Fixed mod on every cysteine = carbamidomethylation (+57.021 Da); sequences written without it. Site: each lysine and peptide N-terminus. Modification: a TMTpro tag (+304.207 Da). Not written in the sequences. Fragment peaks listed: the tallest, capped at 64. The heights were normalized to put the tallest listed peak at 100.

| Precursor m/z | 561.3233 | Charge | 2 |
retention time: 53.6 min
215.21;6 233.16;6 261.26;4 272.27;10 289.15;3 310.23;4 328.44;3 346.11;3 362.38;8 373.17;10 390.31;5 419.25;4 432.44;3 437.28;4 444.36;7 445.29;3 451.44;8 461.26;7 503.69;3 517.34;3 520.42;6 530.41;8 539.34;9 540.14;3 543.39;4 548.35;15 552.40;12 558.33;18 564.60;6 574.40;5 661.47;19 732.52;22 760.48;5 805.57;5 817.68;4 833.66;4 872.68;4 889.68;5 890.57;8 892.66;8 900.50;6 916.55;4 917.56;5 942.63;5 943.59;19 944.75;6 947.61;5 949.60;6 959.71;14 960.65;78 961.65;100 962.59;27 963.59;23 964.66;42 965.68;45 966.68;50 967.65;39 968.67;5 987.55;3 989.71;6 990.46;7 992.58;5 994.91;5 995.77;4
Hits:
- GWLATGGR, probability 99%
Elemental formula: C44[13C]7H81N13[15N]2O13; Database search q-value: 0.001; Protein match: GATOR2 complex protein WDR24 (WDR24, Q96S15); Position in protein: 221-228; Order not fixed by the main ion series: none
Matched peaks: y3 = 289.15; y4 = 390.31; y5 = 461.26; y6 = 574.40; y7 = 760.48; b1 = 362.38; b2 = 548.35; b3 = 661.47; b4 = 732.52; b5 = 833.66; b6 = 890.57; b7 = 947.61; y2-17 = 215.21; y3-17 = 272.27; y4-17 = 373.17; y5-17 = 444.36; b2-18 = 530.41; a2 = 520.42; a5 = 805.57; precursor-18(2+) = 552.40

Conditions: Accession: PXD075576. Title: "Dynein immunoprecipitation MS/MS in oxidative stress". The biological material was derived from Homo sapiens. The enzyme used for digestion was trypsin. MS instrument: Orbitrap Eclipse | fragmentation: HCD. Fragment m/z values are accurate only to about 0.5.